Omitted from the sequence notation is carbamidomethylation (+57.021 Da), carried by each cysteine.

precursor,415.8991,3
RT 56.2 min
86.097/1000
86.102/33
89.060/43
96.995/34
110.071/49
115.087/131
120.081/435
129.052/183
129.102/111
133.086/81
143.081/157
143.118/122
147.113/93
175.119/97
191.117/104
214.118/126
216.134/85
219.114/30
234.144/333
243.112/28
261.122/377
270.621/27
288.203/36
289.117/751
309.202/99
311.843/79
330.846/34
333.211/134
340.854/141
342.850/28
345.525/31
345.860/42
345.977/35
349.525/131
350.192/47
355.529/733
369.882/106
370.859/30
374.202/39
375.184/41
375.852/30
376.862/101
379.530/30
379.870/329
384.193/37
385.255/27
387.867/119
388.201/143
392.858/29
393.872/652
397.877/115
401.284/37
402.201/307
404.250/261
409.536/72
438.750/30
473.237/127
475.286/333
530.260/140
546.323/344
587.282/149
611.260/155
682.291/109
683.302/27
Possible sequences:
1. (+26.02)-DFLAGGIAAAVSK (prob. 90%)
PTMs: an acetaldehyde adduct on the N-terminus; Theoretical neutral mass: 1244.6765 Da; Mass error: -0.8 ppm; Share of listed intensity explained: 55%; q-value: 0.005; Species: Mus musculus; Stretches of unproven order: D1-F2
Ion assignments:
86.097/1000 (imm. L/I)
86.102/33 (?)
89.060/43 (?)
96.995/34 (?)
110.071/49 (?)
115.087/131 (AA-CO internal)
120.081/435 (imm. F)
129.052/183 (?)
129.102/111 (y1-H2O)
133.086/81 (?)
143.081/157 (AA internal)
143.118/122 (?)
147.113/93 (y1)
175.119/97 (?)
191.117/104 (?)
214.118/126 (AAA internal)
216.134/85 (y2-H2O)
219.114/30 (?)
234.144/333 (y2)
243.112/28 (?)
261.122/377 (a2)
270.621/27 (?)
288.203/36 (?)
289.117/751 (b2)
309.202/99 (?)
311.843/79 (?)
330.846/34 (?)
333.211/134 (y3)
340.854/141 (?)
342.850/28 (?)
345.525/31 (?)
345.860/42 (?)
345.977/35 (?)
349.525/131 (?)
350.192/47 (?)
355.529/733 (?)
369.882/106 (?)
370.859/30 (?)
374.202/39 (a3)
375.184/41 (?)
375.852/30 (?)
376.862/101 (?)
379.530/30 (?)
379.870/329 (?)
384.193/37 (b3-H2O)
385.255/27 (?)
387.867/119 (?)
388.201/143 (?)
392.858/29 (?)
393.872/652 (?)
397.877/115 (?)
401.284/37 (?)
402.201/307 (b3)
404.250/261 (y4)
409.536/72 (?)
438.750/30 (?)
473.237/127 (b4)
475.286/333 (y5)
530.260/140 (b5)
546.323/344 (y6)
587.282/149 (b6)
611.260/155 (?)
682.291/109 (?)
683.302/27 (?)

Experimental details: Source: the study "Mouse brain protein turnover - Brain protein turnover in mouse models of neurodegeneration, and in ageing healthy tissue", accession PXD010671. Sample species: Mus musculus. Sample details: medium: heavy lysine (13C6-lysine) diet. Cleavage enzyme: trypsin. Instrument: Q Exactive; fragmentation: HCD.